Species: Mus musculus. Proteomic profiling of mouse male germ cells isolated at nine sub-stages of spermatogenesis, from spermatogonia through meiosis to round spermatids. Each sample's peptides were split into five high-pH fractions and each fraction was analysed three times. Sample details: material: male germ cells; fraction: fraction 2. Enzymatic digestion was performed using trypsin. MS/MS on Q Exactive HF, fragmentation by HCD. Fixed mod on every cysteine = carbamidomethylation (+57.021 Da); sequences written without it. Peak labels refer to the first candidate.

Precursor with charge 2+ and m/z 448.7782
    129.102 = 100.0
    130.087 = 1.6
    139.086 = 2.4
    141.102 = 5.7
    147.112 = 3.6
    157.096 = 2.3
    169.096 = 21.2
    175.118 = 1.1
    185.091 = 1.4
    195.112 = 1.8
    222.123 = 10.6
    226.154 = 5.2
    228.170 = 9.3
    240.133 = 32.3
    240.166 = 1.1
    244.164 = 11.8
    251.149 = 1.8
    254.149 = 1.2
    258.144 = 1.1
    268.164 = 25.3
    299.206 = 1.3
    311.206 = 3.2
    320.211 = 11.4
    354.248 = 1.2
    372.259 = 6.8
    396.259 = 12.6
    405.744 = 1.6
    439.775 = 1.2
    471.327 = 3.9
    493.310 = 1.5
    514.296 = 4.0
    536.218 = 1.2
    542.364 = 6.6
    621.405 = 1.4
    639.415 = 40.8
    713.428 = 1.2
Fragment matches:
129.102 → y1-18
130.087 → y1-17
147.112 → y1
226.154 → y2-18
240.133 → b2-18
244.164 → y2
254.149 → b5-18^2
258.144 → b2
268.164 → int(PAV)
299.206 → int(AVK)
320.211 → y6^2
354.248 → y3-18
372.259 → y3
396.259 → int(KPAV)
439.775 → parent-18^2
471.327 → y4
493.310 → int(PAVKP)
542.364 → y5
639.415 → y6
Top candidate: EKPAVKPK (99%)
PTMs: none
Formula: C41H73N11O11
Share of listed intensity explained: 79%
Bond coverage: 6 of 7
Protein match: KRR1 small subunit processome component homolog (Krr1, Q8BGA5)
Precursor neutral mass: 895.542 Da
Residues the ladder does not order: E1-K2